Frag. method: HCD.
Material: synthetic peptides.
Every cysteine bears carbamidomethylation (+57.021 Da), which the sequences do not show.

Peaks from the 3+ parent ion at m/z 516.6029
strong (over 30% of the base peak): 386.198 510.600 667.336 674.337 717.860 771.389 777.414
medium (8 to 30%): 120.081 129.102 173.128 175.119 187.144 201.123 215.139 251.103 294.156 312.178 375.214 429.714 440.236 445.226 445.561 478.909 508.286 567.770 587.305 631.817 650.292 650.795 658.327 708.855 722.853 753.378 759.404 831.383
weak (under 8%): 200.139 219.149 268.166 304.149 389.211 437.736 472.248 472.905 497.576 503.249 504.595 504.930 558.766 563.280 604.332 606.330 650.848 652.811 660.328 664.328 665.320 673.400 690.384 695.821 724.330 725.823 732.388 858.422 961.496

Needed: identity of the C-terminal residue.
Arginine [R].

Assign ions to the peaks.
175.119 -> y1+ +R, 312.178 -> y2+ +H, 440.236 -> y3+ +Q, 587.305 -> y4+ +F, 294.156 -> y4++, 674.337 -> y5+ +S, 771.389 -> y6+ +P, 386.198 -> y6++, 858.422 -> y7+ +S, 429.714 -> y7++, 503.249 -> y8++ +F, 567.770 -> y9++ +E, 631.817 -> y10++ +K, 667.336 -> y11++ +A, 445.226 -> y11+++, 717.860 -> y12++ +T, 478.909 -> y12+++, 215.139 -> b2+ +IT, 690.384 -> b6+, 777.414 -> b7+ +S, 389.211 -> b7++, 437.736 -> b8++ +P, 961.496 -> b9+ +S, 753.378 -> y6-H2O+, 558.766 -> y9-H2O++, 658.327 -> y11-H2O++, 708.855 -> y12-H2O++, 268.166 -> b3-H2O+, 759.404 -> b7-H2O+, 472.248 -> b9-H2O++, 187.144 -> a2+, 510.600 -> precursor-H2O+++, 200.139 -> internal AK, 120.081 -> imm F, 445.561 -> y11+++ isotope

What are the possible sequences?
ITAKEFSPSFQHR (prob. 99%)